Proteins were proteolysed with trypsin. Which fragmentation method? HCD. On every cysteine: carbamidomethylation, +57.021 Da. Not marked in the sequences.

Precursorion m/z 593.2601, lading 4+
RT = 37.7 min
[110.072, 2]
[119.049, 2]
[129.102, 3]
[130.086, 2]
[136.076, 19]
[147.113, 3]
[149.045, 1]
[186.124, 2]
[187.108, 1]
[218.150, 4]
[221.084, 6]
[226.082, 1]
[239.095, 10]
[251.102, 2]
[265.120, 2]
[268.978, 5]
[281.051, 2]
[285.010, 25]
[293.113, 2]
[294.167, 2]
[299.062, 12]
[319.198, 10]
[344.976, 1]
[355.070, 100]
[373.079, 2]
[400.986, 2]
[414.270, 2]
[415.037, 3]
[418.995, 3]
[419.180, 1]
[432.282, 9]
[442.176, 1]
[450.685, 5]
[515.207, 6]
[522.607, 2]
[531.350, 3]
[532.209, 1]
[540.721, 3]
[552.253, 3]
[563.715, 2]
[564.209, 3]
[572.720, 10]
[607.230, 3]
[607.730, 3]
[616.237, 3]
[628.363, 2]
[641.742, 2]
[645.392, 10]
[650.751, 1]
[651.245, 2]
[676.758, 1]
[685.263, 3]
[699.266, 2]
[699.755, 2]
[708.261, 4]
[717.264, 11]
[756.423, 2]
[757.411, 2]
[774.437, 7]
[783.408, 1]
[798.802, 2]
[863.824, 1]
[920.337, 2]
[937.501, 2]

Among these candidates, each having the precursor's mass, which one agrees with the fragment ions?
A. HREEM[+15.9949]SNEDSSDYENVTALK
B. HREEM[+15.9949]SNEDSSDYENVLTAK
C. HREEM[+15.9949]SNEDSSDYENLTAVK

B fits best.

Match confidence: 99%
Interpreted peaks:
imm(H)	110.072
y1-H2O+	129.102
y1-NH3+	130.086
imm(Y)	136.076
y1+	147.113
y2+	218.150
int. YE-CO	265.120
int. YE	293.113
b2+	294.167
y3+	319.198
y4-H2O+	414.270
y4+	432.282
b7-NH3++	442.176
b7++	450.685
b8++	515.207
y5+	531.350
b4+	552.253
b9-H2O++	563.715
b9-NH3++	564.209
b9++	572.720
b10-H2O++	607.230
b10-H2O++ isotope	607.730
b10++	616.237
y6-NH3+	628.363
y6+	645.392
b11-H2O++	650.751
b11-NH3++	651.245
b12-H2O++	708.261
b12++	717.264
y7-H2O+	756.423
y7-NH3+	757.411
y7+	774.437
b13++	798.802
b15++	920.337
y8+	937.501